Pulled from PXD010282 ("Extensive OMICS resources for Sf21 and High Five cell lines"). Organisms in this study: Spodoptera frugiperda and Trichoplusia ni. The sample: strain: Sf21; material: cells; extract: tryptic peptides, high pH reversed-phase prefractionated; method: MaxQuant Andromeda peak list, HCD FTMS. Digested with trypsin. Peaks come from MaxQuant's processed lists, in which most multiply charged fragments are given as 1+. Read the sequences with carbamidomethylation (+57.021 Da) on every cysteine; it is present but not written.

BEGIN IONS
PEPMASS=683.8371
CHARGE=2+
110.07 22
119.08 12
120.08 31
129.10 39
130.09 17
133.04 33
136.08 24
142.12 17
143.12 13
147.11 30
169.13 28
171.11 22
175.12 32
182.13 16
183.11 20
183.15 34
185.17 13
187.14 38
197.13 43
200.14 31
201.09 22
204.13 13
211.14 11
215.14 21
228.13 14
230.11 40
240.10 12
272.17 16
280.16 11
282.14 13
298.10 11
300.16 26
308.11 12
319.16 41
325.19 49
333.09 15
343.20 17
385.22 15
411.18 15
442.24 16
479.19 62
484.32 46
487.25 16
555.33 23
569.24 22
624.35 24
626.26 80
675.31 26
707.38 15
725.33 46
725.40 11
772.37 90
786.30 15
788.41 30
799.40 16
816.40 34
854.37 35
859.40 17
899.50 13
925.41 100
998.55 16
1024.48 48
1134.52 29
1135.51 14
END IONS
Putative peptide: LTQVAEVFCGDK, confident, 99%
Molecular formula: C59H95N15O20S
Intensity explained: 57%
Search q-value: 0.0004
Assignments:
mz,ion
120.08,imm(F)
129.10,y1-18
130.09,y1-17
133.04,imm(C(cam))
143.12,int VA-28
147.11,y1
171.11,int VA
187.14,a2
197.13,b2-18
200.14,int QV-28
201.09,int AE
215.14,b2
228.13,int QV
230.11,int TQ
282.14,int VAE-18
300.16,int VAE
308.11,int FC
319.16,y3
325.19,b3-18
333.09,int CGD
343.20,b3
479.19,y4
626.26,y5
725.33,y6
854.37,y7
925.41,y8
1024.48,y9
1134.52,y10-18
1135.51,y10-17